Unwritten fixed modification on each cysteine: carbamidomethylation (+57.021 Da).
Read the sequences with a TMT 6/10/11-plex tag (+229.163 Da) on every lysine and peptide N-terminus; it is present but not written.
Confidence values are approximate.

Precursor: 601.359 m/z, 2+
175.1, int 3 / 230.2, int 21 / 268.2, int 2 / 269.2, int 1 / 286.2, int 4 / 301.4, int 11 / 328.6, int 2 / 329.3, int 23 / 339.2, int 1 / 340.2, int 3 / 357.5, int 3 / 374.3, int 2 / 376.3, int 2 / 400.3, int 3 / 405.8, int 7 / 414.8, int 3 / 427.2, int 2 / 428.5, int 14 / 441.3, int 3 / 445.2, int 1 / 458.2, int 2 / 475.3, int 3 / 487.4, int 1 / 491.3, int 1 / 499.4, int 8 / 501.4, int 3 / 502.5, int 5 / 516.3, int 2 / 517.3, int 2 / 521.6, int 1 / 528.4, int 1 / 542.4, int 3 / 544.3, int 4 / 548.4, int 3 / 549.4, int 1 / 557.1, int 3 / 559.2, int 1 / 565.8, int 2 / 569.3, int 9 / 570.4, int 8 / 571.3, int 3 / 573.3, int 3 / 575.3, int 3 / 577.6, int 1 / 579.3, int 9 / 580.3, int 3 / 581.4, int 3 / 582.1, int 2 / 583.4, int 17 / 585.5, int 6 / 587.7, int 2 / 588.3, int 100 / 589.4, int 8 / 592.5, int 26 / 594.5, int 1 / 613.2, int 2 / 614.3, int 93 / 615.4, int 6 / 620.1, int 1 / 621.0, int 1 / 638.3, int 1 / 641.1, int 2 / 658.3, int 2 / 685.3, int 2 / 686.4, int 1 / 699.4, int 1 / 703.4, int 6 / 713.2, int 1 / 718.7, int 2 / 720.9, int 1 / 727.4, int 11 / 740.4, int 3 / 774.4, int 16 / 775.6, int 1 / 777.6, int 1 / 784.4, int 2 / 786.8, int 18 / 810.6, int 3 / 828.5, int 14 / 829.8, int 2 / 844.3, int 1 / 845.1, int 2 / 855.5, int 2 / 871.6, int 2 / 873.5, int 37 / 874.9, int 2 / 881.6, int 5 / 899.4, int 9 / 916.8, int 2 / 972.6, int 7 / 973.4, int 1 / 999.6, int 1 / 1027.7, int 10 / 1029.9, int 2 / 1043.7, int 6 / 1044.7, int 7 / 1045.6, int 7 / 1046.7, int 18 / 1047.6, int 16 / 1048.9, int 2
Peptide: VVADLTAQR (99%)
PTMs: only the fixed ones
Formula: C49[13C]4H93N14[15N]O16
Theoretical neutral mass: 1200.7029 Da
Explained intensity: 59%
Backbone bonds with an ion: 8 of 8
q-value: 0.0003
Source protein: Poly(A) RNA polymerase mitochondrial-like central palm domain-containing protein (PAPYR_9009, A0ABQ8UF20)
Position in protein: 316-324
Neutral mass: 1200.703 Da
Explained peaks: [(175.1, "y1"), (301.4, "a1"), (329.3, "b1"), (374.3, "y3"), (400.3, "a2"), (428.5, "y8-H2O++ or b2"), (475.3, "y4"), (499.4, "b3"), (588.3, "y5"), (589.4, "y5 13C"), (592.5, "precursor-H2O++"), (614.3, "b4"), (615.4, "b4 13C"), (703.4, "y6"), (727.4, "b5"), (774.4, "y7"), (775.6, "y7 13C"), (810.6, "b6-H2O"), (828.5, "b6"), (873.5, "y8"), (881.6, "b7-H2O"), (899.4, "b7"), (1027.7, "b8")]

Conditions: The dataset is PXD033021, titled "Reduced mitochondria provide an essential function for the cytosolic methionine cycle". The biological material was derived from Paratrimastix pyriformis. The sample: material: cells; tmt channels: differential centrifugation subcellular fractions (LOPIT). The digestion used trypsin. Acquisition: CID on Orbitrap Fusion. Fragments were measured at unit resolution, so match them within 0.5 m/z.